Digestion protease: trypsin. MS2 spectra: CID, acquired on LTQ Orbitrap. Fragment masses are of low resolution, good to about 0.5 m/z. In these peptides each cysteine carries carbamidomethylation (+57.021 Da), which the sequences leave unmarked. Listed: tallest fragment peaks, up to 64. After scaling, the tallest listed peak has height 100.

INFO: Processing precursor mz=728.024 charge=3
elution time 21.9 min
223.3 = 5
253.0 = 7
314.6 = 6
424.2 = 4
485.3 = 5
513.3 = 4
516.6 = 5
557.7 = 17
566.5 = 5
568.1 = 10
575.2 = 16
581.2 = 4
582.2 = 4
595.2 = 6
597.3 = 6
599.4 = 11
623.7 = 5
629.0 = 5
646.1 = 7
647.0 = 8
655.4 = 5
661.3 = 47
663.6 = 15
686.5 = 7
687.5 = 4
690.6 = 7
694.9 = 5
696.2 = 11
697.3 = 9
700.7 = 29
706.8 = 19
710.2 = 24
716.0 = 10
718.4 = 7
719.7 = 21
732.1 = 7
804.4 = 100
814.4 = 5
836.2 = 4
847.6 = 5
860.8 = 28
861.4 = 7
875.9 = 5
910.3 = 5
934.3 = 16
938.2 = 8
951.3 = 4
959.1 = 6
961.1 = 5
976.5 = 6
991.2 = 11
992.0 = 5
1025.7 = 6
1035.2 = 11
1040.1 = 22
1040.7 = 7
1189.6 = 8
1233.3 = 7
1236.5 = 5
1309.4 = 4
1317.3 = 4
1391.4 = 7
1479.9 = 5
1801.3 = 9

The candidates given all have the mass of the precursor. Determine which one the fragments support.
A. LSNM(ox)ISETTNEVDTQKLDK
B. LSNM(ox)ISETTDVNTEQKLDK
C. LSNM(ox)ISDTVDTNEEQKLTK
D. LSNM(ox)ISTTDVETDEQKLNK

A, i.e. LSNM(ox)ISETTNEVDTQKLDK. Matches among the b and y ions: 16 for A, 13 for B, 7 for C and 8 for D.

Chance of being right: 99%
Marked peaks: 424.2 y7 2+; 485.3 y4-H2O; 575.2 b5; 595.2 y10 2+; 646.1 y11 2+; 661.3 y17 3+; 690.6 y18 3+; 696.2 y12 2+; 804.4 y14 2+; 847.6 y7; 860.8 y15 2+; 934.3 y16 2+; 961.1 b17 2+; 976.5 b9-NH3; 991.2 y17 2+; 1035.2 y18 2+; 1189.6 y10; 1236.5 b11